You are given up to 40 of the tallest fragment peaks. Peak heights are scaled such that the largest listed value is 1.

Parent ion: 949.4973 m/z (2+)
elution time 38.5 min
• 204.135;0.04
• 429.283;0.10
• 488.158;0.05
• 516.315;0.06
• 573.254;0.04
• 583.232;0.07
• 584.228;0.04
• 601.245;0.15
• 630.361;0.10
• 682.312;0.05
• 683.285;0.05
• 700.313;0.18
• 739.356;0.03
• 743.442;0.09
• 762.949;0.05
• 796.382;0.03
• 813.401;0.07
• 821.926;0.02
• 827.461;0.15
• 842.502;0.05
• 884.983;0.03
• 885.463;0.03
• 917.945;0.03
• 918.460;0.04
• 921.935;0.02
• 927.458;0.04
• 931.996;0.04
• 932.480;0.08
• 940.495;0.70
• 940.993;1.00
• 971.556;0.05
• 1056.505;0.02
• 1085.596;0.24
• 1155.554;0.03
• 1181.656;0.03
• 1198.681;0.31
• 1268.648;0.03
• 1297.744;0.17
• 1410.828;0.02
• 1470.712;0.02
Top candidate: EDENLVINEVINSPKGK (0.99)
Modified residues: none
Formula: C81H136N22O30
Calculated monoisotopic mass: 1896.9793 Da
Precursor error: +0.4 ppm
Share of listed intensity explained: 92%
Neutral mass: 1896.980 Da
Marked peaks: {"204.14": "y2", "429.28": "y4", "488.16": "b4", "516.32": "y5", "573.25": "a5", "583.23": "b5-H2O", "584.23": "b5-NH3", "601.25": "b5", "630.36": "y6", "682.31": "b6-H2O", "683.29": "b6-NH3", "700.31": "b6", "743.44": "y7", "762.95": "y14²⁺", "796.38": "b7-NH3", "813.40": "b7", "827.46": "y15²⁺", "842.50": "y8", "884.98": "y16²⁺", "927.46": "b8", "940.50": "parent-H2O²⁺", "940.99": "parent-NH3²⁺", "971.56": "y9", "1056.51": "b9", "1085.60": "y10", "1155.55": "b10", "1181.66": "y11-NH3", "1198.68": "y11", "1268.65": "b11", "1297.74": "y12", "1410.83": "y13"}

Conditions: The sample: run type: standard. Fragmentation mode: HCD. Source: synthetic peptides.